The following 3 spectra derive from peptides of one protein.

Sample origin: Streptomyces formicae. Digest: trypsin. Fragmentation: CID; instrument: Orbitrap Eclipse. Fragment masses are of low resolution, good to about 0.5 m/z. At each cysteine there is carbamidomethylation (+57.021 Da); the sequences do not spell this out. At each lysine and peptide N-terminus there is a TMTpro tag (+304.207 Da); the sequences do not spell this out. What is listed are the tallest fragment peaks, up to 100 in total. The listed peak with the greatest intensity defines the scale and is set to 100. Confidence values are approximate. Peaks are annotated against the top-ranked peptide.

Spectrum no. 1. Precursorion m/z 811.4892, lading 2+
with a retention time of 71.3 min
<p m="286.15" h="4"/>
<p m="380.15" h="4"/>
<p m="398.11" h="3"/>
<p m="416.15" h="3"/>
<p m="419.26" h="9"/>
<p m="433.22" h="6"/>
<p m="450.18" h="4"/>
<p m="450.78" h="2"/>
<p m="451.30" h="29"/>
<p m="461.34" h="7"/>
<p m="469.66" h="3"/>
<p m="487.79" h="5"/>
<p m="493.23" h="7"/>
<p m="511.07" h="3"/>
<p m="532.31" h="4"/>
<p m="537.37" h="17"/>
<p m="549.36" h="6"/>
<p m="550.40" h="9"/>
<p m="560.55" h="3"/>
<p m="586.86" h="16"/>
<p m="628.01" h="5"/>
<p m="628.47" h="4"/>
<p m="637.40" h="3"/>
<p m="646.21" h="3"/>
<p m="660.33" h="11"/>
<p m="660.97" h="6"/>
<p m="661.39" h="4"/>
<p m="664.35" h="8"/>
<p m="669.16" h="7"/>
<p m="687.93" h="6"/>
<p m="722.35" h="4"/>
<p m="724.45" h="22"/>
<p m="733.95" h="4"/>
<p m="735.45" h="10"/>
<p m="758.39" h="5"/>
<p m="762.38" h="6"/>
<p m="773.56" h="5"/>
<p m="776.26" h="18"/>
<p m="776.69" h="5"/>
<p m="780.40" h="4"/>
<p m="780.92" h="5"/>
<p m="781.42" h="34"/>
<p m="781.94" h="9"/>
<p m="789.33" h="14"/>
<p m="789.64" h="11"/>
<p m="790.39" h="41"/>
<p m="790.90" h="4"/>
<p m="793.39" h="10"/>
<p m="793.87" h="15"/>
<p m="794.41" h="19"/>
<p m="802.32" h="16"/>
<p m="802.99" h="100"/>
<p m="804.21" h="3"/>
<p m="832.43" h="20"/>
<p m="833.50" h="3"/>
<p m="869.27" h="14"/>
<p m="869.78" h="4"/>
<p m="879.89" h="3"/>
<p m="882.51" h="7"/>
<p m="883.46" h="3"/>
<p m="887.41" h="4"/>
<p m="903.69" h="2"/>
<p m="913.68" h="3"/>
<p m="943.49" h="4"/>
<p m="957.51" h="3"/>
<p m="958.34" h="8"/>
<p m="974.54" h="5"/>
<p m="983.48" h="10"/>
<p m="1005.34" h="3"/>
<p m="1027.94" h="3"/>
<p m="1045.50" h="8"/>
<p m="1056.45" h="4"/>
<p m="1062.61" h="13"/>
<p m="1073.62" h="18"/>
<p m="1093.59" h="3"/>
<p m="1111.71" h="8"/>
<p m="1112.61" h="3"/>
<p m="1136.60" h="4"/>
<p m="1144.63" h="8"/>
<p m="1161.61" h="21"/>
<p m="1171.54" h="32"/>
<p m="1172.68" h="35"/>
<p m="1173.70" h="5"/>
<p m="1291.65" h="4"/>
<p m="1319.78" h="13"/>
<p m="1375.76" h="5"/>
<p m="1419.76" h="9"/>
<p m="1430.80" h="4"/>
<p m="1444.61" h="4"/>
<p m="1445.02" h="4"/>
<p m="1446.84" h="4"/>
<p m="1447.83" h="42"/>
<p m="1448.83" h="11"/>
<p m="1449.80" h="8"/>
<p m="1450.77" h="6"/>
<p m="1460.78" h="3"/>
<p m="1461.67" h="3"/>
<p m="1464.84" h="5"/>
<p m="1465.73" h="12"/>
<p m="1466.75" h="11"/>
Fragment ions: 1447.83 = b10; 790.39 = b4; 1172.68 = b8; 724.45 = b10++; 1161.61 = y10; 832.43 = y7; 1073.62 = b7; 537.37 = b7++; 802.32 = p-H2O++; 586.86 = b8++; 1062.61 = y9; 1319.78 = b9; 660.33 = b9++; 1448.83 = b10 isotope; 1045.50 = y9-NH3; 461.34 = b1; 762.38 = a4; 549.36 = y4; 974.54 = b6; 1173.70 = b8 isotope; 450.18 = y3; 286.15 = y2-NH3; 1430.80 = b10-NH3; 943.49 = y8-H2O; 661.39 = b3; 957.51 = b6-NH3; 833.50 = y7 isotope
Proposed peptide: RVTEIAVVFQR, 99%

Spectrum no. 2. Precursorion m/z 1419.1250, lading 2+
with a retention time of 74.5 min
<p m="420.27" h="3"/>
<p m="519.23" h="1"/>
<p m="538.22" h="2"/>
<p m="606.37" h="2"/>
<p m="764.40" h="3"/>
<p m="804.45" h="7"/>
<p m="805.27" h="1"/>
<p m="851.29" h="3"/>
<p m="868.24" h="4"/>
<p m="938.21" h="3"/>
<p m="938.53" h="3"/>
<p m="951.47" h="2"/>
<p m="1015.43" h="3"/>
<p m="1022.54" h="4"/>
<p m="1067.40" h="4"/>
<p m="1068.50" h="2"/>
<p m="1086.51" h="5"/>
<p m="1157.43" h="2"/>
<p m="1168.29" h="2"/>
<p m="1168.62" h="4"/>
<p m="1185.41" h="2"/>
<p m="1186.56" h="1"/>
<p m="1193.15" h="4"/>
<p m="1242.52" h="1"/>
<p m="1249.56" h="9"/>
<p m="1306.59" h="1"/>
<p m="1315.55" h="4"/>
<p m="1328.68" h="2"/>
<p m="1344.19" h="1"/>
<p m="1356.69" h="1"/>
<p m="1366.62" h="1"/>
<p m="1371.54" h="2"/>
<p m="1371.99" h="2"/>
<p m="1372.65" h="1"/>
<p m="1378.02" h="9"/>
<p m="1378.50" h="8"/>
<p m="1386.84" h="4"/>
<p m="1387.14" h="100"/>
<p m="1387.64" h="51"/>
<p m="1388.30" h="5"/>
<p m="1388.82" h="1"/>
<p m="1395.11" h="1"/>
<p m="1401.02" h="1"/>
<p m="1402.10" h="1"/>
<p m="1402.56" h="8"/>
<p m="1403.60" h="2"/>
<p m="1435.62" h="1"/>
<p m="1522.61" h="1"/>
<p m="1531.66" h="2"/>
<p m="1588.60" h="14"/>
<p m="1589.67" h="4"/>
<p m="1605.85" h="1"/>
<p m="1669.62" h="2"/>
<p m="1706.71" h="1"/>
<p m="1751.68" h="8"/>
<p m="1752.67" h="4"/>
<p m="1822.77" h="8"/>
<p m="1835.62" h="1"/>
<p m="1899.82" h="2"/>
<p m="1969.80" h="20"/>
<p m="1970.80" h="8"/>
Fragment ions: 1969.80 = y17; 1588.60 = y14; 1249.56 = b8; 1751.68 = y15; 1402.56 = y12; 1822.77 = y16; 1970.80 = y17 isotope; 1086.51 = b7; 1589.67 = y14 isotope; 1067.40 = y9; 1315.55 = y11; 1168.62 = y10; 868.24 = b5; 938.53 = y8; 420.27 = b1; 764.40 = y6; 851.29 = y7; 1015.43 = b6; 1899.82 = b14; 538.22 = y4; 1531.66 = y13; 1403.60 = y12 isotope; 519.23 = b2; 1435.62 = b10; 1522.61 = b11; 1306.59 = b9
Proposed peptide: DVSM(ox)DFAYGESFTESSPEAYER, 99%

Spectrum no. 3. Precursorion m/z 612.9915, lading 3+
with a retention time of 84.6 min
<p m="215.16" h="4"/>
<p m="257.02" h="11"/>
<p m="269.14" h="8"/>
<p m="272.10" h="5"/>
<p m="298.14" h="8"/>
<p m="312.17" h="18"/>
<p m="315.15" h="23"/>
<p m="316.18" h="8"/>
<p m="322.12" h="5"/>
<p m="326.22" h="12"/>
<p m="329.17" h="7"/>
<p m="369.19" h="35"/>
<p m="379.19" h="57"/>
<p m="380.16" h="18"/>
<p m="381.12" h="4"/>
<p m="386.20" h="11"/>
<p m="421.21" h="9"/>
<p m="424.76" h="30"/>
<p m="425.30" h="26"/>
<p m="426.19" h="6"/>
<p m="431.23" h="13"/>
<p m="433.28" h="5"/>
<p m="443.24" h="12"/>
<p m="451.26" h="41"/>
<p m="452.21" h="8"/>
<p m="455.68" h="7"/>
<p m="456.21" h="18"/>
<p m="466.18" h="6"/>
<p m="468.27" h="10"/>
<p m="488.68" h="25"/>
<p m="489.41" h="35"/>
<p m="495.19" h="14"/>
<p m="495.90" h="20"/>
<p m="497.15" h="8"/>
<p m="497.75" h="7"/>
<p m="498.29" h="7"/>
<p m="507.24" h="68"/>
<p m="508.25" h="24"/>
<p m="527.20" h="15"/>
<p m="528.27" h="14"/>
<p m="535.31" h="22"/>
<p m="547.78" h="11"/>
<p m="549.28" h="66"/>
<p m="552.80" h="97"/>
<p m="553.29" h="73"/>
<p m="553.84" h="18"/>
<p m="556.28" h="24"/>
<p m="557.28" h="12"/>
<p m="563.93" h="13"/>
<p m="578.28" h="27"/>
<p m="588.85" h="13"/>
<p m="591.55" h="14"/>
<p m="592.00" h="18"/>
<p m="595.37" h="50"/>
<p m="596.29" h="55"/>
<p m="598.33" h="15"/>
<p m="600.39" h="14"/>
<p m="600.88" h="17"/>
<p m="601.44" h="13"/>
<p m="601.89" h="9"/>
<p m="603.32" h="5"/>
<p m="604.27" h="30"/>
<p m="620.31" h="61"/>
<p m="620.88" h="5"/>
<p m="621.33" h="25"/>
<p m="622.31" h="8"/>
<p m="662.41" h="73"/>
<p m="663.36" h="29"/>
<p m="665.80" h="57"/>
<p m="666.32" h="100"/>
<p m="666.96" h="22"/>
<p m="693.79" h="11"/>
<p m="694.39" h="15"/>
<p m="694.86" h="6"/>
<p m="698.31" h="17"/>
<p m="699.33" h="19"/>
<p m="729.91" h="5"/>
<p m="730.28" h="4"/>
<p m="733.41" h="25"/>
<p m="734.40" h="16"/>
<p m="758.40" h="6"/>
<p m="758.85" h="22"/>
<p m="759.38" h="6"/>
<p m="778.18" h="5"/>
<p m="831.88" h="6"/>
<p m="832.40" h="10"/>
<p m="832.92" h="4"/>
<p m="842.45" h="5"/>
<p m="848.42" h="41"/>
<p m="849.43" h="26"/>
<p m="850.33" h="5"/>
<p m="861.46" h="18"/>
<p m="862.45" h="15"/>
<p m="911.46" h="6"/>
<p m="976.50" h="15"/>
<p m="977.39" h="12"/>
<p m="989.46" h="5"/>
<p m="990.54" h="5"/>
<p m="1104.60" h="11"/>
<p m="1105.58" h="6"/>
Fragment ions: 666.32 = b8++; 552.80 = b6++; 662.41 = b3; 507.24 = y4; 620.31 = y5; 379.19 = y3; 848.42 = b4; 663.36 = b3 isotope; 849.43 = b4 isotope; 733.41 = y6; 508.25 = y4 isotope; 535.31 = a2; 380.16 = y3 isotope; 861.46 = y7; 976.50 = b5; 600.39 = b7-H2O++; 495.19 = y8++; 431.23 = y7++; 977.39 = b5 isotope; 1104.60 = b6; 832.40 = b11++; 758.40 = b10++; 1105.58 = b6 isotope; 603.32 = y5-NH3; 322.12 = y2; 729.91 = b9++; 989.46 = y8
Proposed peptide: EEVWQQLIQGM(ox)R, 99%

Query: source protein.
Glucose-6-phosphate 1-dehydrogenase (zwf, A0ABY3WP39).

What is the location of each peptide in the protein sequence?
EEVWQQLIQGMR (93-104), RVTEIAVVFQR (369-379), DVSMDFAYGESFTESSPEAYER (425-446).

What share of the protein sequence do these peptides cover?
covered=45; length=512 residues; coverage=9%